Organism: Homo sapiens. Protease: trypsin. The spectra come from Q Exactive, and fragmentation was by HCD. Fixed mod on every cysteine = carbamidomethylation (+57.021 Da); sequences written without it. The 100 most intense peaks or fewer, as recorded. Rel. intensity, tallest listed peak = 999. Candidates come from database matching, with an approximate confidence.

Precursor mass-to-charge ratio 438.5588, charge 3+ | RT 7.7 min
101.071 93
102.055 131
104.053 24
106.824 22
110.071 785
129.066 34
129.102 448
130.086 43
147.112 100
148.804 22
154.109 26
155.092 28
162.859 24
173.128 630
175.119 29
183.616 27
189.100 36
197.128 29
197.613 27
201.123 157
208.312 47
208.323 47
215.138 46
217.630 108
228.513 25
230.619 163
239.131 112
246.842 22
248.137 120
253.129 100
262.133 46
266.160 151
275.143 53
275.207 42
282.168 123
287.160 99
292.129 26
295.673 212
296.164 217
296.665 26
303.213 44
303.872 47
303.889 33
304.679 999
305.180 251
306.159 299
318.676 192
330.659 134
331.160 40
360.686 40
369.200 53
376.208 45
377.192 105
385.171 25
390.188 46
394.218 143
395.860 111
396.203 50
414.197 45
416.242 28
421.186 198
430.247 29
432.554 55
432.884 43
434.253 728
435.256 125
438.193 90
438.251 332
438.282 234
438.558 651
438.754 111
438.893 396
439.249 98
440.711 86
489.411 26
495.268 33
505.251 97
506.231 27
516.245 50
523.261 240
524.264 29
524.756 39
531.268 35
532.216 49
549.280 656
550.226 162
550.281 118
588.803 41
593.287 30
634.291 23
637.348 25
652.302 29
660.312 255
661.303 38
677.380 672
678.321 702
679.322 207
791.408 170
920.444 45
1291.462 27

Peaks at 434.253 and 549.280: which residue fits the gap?
The interval measures 115.027 and matches aspartate (D), residue mass 115.027.

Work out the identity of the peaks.
147.112  y1 +K
303.213  y2 +R
434.253  y3 +M
217.630  y3(2+)
549.280  y4 +D
275.143  y4(2+)
678.321  y5 +E
791.408  y6 +L
396.203  y6(2+)
920.444  y7 +E
524.756  y8(2+) +Q
588.803  y9(2+) +K
266.160  b2 +HK
394.218  b3 +Q
197.613  b3(2+)
523.261  b4 +E
262.133  b4(2+)
318.676  b5(2+) +L
440.711  b7(2+) +ED
506.231  b8(2+) +M
129.102  y1-18
130.086  y1-17
416.242  y3-18
531.268  y4-18
660.312  y5-18
330.659  y5-18(2+)
516.245  y8-17(2+)
376.208  b3-18
377.192  b3-17
189.100  b3-17(2+)
505.251  b4-18
253.129  b4-18(2+)
495.268  a4
432.554  p-18(3+)
438.558  p(3+)
532.216  internal-EDMR
101.071  Imm-Q
102.055  Imm-E
104.053  Imm-M
110.071  Imm-H
331.160  y5-18(2+) 13C
432.884  p-18(3+) 13C
435.256  y3 13C
438.893  p(3+) 13C
524.264  b4 13C
550.281  y4 13C
679.322  y5 13C

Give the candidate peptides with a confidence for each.
  HKQELEDMRK, probability 99%

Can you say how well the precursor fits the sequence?
From the calculated m/z, 438.5592, an error of -0.9 ppm follows.

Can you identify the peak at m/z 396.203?
m/z: 396.203 | Ion: y6(2+) | Description: the last 6 residues (LEDMRK), charge 2+

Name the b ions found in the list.
b2, b3, b4, b5, b7 and b8.

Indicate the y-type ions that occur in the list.
y1, y2, y3, y4, y5, y6, y7, y8 and y9.